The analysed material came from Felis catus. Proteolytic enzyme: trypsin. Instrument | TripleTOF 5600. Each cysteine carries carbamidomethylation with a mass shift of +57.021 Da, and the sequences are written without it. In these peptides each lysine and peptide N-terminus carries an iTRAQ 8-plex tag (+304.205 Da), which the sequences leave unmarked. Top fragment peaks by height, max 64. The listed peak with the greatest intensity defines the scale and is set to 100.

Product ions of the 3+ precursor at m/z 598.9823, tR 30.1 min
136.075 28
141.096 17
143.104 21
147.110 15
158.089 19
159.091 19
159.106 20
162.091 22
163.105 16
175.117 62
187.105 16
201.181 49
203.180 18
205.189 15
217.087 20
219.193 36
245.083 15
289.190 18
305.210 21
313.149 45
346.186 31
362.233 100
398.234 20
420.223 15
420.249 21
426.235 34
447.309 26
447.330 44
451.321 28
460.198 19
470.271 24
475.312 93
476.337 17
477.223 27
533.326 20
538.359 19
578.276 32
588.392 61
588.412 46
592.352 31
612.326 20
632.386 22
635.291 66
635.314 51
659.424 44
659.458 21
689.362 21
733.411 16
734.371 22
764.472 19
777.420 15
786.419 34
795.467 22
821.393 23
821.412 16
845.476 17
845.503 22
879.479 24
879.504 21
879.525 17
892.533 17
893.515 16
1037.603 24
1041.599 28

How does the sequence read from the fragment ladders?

For the precursor at m/z 598.9823 in charge state 3+, the neutral mass is 1793.925 Da.

Beginning at water plus a proton (19.018), read the y ions from the C-terminus:
y1 175.117: +156.099 = R
y3 346.186: +171.069 = possibly G + N
y4 477.223: +131.037 = M
y5 578.276: +101.053 = T
y6 635.291: +57.015 = G
y7 734.371: +99.080 = V
y8 821.393: +87.022 = S
Last y ion to whole peptide (MH+): 973.54 = a gap, not read here

From the N-terminus, the b series, with one proton (1.007) as its origin:
b1 362.233: +361.226 = G with the terminal +304.21
b2 475.312: +113.079 = L/I
b3 588.412: +113.100 = L/I
b? 845.503: +257.091 = possibly C(+57.02) + P, or E + Q

The complement of y 821.393 lies 129.04 from b 845.503: E

These steps get as far as GLL{257.091}ESVGTM{171.069}R, leaving the gaps open. Leu and Ile weigh the same, so both are written L.

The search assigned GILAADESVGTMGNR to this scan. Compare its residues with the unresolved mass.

AAD accounts for the 257.091 gap (calc. 257.101).
GN accounts for the 171.069 gap (calc. 171.064).
Total: 1793.925 Da calculated, 1793.925 Da from the precursor.

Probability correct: 0.99
Fragment assignments: 158.09 -> y1-NH3; 175.12 -> y1; 305.21 -> whole tag; 346.19 -> y3; 362.23 -> b1; 447.33 -> a2; 460.20 -> y4-NH3; 475.31 -> b2; 477.22 -> y4; 578.28 -> y5; 588.41 -> b3; 635.29 -> y6; 734.37 -> y7; 821.39 -> y8; 845.50 -> b6